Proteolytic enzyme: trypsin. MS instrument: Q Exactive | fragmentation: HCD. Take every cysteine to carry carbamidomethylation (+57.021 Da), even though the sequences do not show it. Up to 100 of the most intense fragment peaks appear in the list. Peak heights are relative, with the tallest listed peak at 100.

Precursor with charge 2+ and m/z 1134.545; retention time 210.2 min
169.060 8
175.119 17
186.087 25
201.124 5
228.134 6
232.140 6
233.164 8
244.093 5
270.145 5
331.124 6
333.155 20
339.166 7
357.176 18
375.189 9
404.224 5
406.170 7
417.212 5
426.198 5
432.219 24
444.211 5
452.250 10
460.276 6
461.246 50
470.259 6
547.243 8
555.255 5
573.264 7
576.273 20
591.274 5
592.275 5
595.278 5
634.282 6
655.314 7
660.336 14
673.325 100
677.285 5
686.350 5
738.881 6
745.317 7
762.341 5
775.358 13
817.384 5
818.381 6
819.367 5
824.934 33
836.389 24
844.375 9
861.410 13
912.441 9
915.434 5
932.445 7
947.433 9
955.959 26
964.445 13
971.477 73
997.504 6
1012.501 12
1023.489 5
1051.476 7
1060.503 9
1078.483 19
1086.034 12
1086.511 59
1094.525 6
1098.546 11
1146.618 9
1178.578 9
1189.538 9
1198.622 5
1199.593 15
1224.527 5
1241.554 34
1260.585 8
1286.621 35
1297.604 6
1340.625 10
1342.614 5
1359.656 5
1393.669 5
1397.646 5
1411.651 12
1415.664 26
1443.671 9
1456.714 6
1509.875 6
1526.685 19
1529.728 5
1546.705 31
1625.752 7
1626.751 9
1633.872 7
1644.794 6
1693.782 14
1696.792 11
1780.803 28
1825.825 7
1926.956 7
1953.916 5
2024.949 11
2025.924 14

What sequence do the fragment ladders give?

With m/z 1134.545 and charge 2+, the precursor has a neutral mass of 2267.075 Da.

The y series goes from the C-terminus, and its starting value is water plus a proton (19.018):
y1 175.119: +156.101 = R
y? 432.219: +257.100 = a mass that would fit A + W, or C(+57.02) + P, or E + Q
y? 547.243: +115.024 = D
y? 660.336: +113.093 = L/I
y? 775.358: +115.022 = D
y? 971.477: +196.119 = a mass that would fit P + V
y? 1086.511: +115.034 = D
y? 1199.593: +113.082 = L/I
y? 1286.621: +87.028 = S
y? 1415.664: +129.043 = E
y? 1546.705: +131.041 = M
y? 1693.782: +147.077 = F
y? 1780.803: +87.021 = S
Going from the last y ion to the whole peptide (MH+): 487.28 = unidentified residues

b series (read from the N-terminus; start 1.007, a proton):
b2 201.124: +200.117 = a mass that would fit L/I + S, or T + V
b4 375.189: +174.065 = a gap consistent with S + S
b? 1297.604: +922.415 = unidentified residues

Across the two ladders, b 375.189 to the complement of y 1780.803: 113.10 = L/I

Sequence with mass gaps: {200.117}{174.065}LSFMESLD{196.119}DLD{257.100}R. L stands for leucine or isoleucine, which have the same mass.

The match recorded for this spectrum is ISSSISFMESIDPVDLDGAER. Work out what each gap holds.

The gap of 200.117 is IS, calculated 200.116.
The gap of 174.065 is SS, calculated 174.064.
The gap of 196.119 is PV, calculated 196.121.
The gap of 257.100 is GAE, calculated 257.101.
Whole peptide: calculated 2267.063 Da, measured 2267.075.

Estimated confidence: fairly confident, 90%
Ions assigned:
y1 175.119
y4 432.219
y5 547.243
y6 660.336
y7 775.358
y9 971.477
y10 1086.511
y11 1199.593
y12 1286.621
y13 1415.664
y14 1546.705
y15 1693.782
y16 1780.803
b2 201.124
b4 375.189
b12 1297.604
y13-H2O 1397.646
b3-H2O 270.145
b4-H2O 357.176
b5-H2O 470.259
b9-H2O 964.445
b10-H2O 1051.476
internal-DGA 244.093